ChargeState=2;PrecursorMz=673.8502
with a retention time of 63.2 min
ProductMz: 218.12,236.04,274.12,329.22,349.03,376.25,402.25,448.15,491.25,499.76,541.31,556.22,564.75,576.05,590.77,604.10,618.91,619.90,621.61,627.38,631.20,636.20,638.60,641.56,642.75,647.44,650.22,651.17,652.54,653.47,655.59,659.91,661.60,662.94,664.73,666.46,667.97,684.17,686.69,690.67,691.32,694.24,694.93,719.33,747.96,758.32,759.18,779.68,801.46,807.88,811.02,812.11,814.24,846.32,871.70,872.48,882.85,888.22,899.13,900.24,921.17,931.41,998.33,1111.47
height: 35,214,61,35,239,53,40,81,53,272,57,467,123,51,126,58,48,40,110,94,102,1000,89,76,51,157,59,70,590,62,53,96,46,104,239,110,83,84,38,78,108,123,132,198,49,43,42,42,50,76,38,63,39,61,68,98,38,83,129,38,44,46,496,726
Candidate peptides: {"[TMT6plex]-TAGPQSQVLC[Carbamidomethyl]G": "confident, 99%"}
Chemical formula: C53[13C]4H96N15[15N]O19S
Precursor error: -0.3 ppm
Matched intensity: 36%
Taxon: Mus musculus
Peptide ends: one end was not made by the enzyme
Stretches of unproven order: T1-A2, C10-G11
Peak identities: 236.04 -> y2+, 349.03 -> y3+, 402.25 -> b2+, 448.15 -> y4+, 556.22 -> b4+, 576.05 -> y5+, 662.94 -> y6+, 664.73 -> prec-H2O++, 684.17 -> b5+, 888.22 -> y8+, 899.13 -> b7+, 900.24 -> b7+ isotope, 998.33 -> b8+, 1111.47 -> b9+

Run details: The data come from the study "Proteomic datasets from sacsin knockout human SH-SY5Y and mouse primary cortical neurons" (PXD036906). The analysed material came from Mus musculus. Peptides were generated by digestion with trypsin. Fragmented using CID. The fragment scans are low resolution (about ±0.5 m/z).